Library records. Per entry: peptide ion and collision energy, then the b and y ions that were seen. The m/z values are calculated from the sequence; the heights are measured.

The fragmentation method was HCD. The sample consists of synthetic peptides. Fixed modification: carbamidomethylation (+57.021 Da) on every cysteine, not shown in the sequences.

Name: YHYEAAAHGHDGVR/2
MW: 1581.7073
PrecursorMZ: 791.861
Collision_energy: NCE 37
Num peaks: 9
175.119 128 y1
301.130 999 b2
331.209 533 y3
777.375 156 y7
848.412 202 y8
919.449 149 y9
990.486 189 y10
1119.529 265 y11
1282.592 398 y12

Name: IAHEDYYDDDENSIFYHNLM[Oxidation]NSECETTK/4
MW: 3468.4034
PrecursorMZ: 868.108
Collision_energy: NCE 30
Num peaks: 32
147.113 193 y1
185.128 30 b2
248.160 167 y2
322.187 322 b3
349.208 308 y3
451.230 218 b4
478.251 52 y4
504.209 138 b8^2
561.722 65 b9^2
566.257 445 b5
619.236 187 b10^2
638.281 372 y5
729.320 999 b6
740.314 539 y12^2
767.324 263 y6
784.295 59 b13^2
821.845 306 y13^2
854.356 273 y7
892.384 569 b7
895.380 848 y14^2
951.922 306 y15^2
968.399 412 y8
995.438 295 y16^2
1007.411 317 b8
1052.459 350 y17^2
1115.434 248 y9
1122.438 290 b9
1228.518 133 y10
1237.464 357 b10
1342.561 194 y11
1366.507 212 b11
1479.620 59 y12

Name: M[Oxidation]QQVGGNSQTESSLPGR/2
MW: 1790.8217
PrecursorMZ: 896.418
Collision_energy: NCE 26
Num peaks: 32
175.119 35 y1
232.140 42 y2
276.101 288 b2
329.193 999 y3
404.160 354 b3
442.277 111 y4
503.228 300 b4
529.309 77 y5
560.250 37 b5
616.341 175 y6
617.271 15 b6
645.308 8 y13^2
694.842 6 y14^2
731.314 44 b7
745.384 86 y7
758.871 59 y15^2
818.346 22 b8
822.900 7 y16^2
846.432 131 y8
946.405 23 b9
974.490 65 y9
1047.452 17 b10
1061.522 136 y10
1175.565 66 y11
1232.587 138 y12
1263.527 20 b12
1289.608 763 y13
1350.559 13 b13
1388.676 296 y14
1463.643 75 b14
1516.735 124 y15
1644.794 6 y16

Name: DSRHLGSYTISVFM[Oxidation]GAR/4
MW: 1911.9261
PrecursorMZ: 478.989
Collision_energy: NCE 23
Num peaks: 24
175.119 76 y1
225.610 29 y4^2
246.156 26 y2
299.144 680 y5^2
303.178 432 y3
339.830 27 b9^3
348.679 106 y6^2
377.186 20 b7^2
392.195 73 y7^2
406.535 60 b11^3
450.213 680 y4
458.717 158 b8^2
496.226 38 b4
509.241 785 b9^2
565.783 300 b10^2
580.279 23 b16^3
597.281 999 y5
609.299 835 b11^2
609.310 835 b5
658.833 154 b12^2
696.350 165 y6
732.367 99 b13^2
783.382 225 y7
1017.475 25 b9

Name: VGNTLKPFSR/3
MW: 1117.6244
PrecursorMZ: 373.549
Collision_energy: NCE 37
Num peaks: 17
157.097 40 b2
175.119 140 y1
253.640 33 y4^2
262.151 64 y2
271.140 10 b3
317.687 25 y5^2
372.188 4 b4
374.229 3 y6^2
409.219 93 y3
424.753 7 y7^2
472.764 1 b9^2
481.775 3 y8^2
506.272 999 y4
510.285 6 y9^2
634.367 245 y5
747.451 99 y6
848.499 39 y7

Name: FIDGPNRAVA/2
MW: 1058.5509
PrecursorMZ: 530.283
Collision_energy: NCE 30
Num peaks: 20
189.123 24 y2
261.160 197 b2
314.182 14 y6^2
342.693 6 y7^2
376.187 70 b3
400.206 4 y8^2
400.706 10 b7^2
416.262 12 y4
433.208 9 b4
436.225 38 b8^2
456.749 6 y9^2
485.759 6 b9^2
530.305 18 y5
627.357 141 y6
684.379 627 y7
799.406 999 y8
800.405 347 b7
871.442 68 b8
912.490 51 y9
970.510 7 b9

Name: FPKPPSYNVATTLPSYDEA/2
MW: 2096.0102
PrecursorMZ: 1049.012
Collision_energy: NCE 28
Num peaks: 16
334.124 31 y3
373.223 58 b3
497.188 39 y4
681.273 999 y6
708.880 32 b13^2
794.357 133 y7
931.467 57 b8
939.967 68 b17^2
975.478 35 y18^2
996.452 48 y9
1004.489 104 b18^2
1030.536 126 b9
1101.573 76 b10
1202.620 57 b11
1303.668 106 b12
1416.752 597 b13

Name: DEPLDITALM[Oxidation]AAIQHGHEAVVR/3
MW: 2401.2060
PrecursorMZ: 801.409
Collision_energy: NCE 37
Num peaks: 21
175.119 468 y1
245.077 332 b2
274.187 100 y2
342.130 152 b3
444.293 241 y4
452.741 91 y8^2
608.831 223 y11^2
644.349 189 y12^2
710.394 225 y6
717.867 186 y13^2
767.416 605 y7
774.409 284 y14^2
809.928 186 y15^2
860.452 425 y16^2
904.475 999 y8
974.507 290 y18^2
1015.486 192 b19^2
1032.533 728 y9
1145.617 468 y10
1216.655 381 y11
1287.692 340 y12

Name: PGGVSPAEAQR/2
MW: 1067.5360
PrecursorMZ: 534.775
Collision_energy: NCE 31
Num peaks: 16
155.081 234 b2
175.119 177 y1
212.103 344 b3
303.178 48 y2
311.171 377 b4
336.177 40 y6^2
374.215 85 y3
379.693 47 y7^2
398.203 267 b5
503.257 57 y4
574.294 71 y5
671.347 891 y6
758.379 999 y7
857.448 123 y8
914.469 225 y9
971.490 518 y10

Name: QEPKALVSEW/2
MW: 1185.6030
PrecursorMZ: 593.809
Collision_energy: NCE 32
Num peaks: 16
205.097 999 y1
258.108 230 b2
334.140 55 y2
416.732 14 y7^2
421.172 77 y3
465.258 34 y8^2
483.256 52 b4
491.764 21 b9^2
520.240 26 y4
554.293 33 b5
667.377 70 b6
766.446 98 b7
832.456 21 y7
853.478 47 b8
929.509 470 y8
982.520 150 b9

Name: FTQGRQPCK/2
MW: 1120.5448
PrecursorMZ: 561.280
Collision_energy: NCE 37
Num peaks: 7
307.143 238 y2
404.196 480 y3
487.745 620 y8^2
590.305 296 b5
718.363 282 b6
745.377 830 y6
873.436 999 y7

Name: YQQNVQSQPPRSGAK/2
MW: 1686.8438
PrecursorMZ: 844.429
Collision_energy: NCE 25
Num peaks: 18
292.129 193 b2
362.203 48 y4
420.188 77 b3
534.231 67 b4
615.357 83 y6
633.299 217 b5
634.839 55 y12^2
698.868 302 y13^2
712.410 999 y7
761.358 68 b6
840.469 62 y8
848.390 84 b7
927.501 204 y9
976.448 183 b8
1055.559 371 y10
1154.628 55 y11
1268.671 121 y12
1396.729 133 y13

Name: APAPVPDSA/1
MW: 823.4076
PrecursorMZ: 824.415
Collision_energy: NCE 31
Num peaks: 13
169.097 154 b2
177.087 13 y2
240.134 134 b3
292.114 22 y3
337.187 163 b4
389.167 999 y4
436.255 517 b5
488.235 35 y5
585.288 307 y6
648.335 39 b7
656.325 48 y7
735.367 22 b8
753.378 52 y8